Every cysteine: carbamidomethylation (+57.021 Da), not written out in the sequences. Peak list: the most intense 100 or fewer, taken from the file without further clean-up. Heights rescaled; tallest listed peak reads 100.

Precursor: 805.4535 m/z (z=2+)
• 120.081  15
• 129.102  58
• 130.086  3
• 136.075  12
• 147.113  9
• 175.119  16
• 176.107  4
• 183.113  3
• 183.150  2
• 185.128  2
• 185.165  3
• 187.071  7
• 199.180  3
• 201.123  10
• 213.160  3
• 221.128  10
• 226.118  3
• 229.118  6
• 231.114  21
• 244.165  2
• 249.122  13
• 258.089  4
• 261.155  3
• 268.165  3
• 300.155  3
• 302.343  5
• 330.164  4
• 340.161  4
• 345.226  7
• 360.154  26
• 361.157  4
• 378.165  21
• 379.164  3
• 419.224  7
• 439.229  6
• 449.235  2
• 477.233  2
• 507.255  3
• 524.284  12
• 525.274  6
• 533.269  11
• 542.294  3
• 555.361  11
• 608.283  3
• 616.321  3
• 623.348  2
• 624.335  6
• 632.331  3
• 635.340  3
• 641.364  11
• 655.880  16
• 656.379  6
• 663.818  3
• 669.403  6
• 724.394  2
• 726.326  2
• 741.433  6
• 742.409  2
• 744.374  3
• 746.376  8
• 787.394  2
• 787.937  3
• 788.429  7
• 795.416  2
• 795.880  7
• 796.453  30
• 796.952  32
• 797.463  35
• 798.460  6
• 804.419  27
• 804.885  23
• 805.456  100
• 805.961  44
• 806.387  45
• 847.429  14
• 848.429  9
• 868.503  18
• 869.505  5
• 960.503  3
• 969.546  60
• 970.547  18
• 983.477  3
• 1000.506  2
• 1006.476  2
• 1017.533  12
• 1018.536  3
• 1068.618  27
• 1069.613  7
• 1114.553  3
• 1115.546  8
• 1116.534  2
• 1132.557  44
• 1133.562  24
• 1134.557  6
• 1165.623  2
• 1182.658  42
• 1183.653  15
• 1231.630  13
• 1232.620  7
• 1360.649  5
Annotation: 175.119 = y1, 345.226 = y3, 555.361 = y5, 669.403 = y6, 797.463 = y8, 868.503 = y9, 969.546 = y10, 1068.618 = y11, 1182.658 = y12, 655.880 = y13^2, 187.071 = b2, 300.155 = b3, 542.294 = b5, 641.364 = b6, 742.409 = b7, 1165.623 = y12-NH3, 524.284 = b5-H2O, 623.348 = b6-H2O, 624.335 = b6-NH3, 724.394 = b7-H2O, 796.453 = precursor-H2O^2, 805.456 = precursor^2, 183.113 = internal VT-H2O, 201.123 = internal VT, 268.165 = internal PIG, 340.161 = internal GANP, 656.379 = y13^2 M+1, 796.952 = precursor-H2O^2 M+1, 798.460 = y8 M+1, 805.961 = precursor^2 M+1, 869.505 = y9 M+1, 970.547 = y10 M+1, 1069.613 = y11 M+1, 1183.653 = y12 M+1
Putative peptide: EGLKNVTAGANPIGIR (confidence 0.99)
Elemental formula: C69H120N22O22
Precursor error: -1.4 ppm
Explained intensity: 49%
Cleavages seen: 11 of 15
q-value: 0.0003
Observed mass: 1608.892 Da
Order taken from the database: E1-G2, G9-A10, P12-I13, G14-I15

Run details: Protein digestion was performed with trypsin.